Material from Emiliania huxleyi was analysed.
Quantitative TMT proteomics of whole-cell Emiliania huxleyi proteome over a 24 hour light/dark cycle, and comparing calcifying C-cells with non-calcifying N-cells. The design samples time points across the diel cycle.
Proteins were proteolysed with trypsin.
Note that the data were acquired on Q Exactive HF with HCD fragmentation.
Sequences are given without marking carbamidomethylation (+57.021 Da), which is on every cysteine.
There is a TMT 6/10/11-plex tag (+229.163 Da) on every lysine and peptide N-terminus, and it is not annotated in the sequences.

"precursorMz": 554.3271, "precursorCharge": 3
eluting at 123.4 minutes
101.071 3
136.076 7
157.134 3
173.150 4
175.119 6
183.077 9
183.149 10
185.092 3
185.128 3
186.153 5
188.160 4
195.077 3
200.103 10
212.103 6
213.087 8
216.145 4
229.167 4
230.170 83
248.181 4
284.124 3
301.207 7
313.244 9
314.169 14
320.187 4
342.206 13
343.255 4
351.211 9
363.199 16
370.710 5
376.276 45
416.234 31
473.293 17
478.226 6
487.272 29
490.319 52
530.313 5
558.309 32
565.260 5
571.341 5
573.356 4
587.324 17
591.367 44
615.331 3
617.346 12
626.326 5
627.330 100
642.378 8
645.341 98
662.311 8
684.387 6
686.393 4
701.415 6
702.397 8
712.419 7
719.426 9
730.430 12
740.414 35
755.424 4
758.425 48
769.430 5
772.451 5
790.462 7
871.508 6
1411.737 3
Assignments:
mz,ion
627.330,b5-H2O
645.341,b5
230.170,intact tag
490.319,y2
758.425,b6
376.276,y1
591.367,y3
740.414,b6-H2O
558.309,b4
416.234,b2
487.272,b3
473.293,y2-NH3
730.430,a6
617.346,a5
200.103,int. AQ
719.426,y4
351.211,y4-H2O++
702.397,y4-NH3
301.207,b1
790.462,y5
701.415,y4-H2O
871.508,b7
772.451,y5-H2O
530.313,a4
573.356,y3-H2O
185.128,int. IA
101.071,Q immonium
157.134,int. IA-CO
Proposed peptides: {"ADAASLIAQTNK": "99%"}
PTMs: only the fixed ones
Theoretical neutral mass: 1659.9561 Da
Precursor mass error: +2.0 ppm
Explained intensity: 76%
Taxon: Emiliania huxleyi
Precursor neutral mass: 1659.959 Da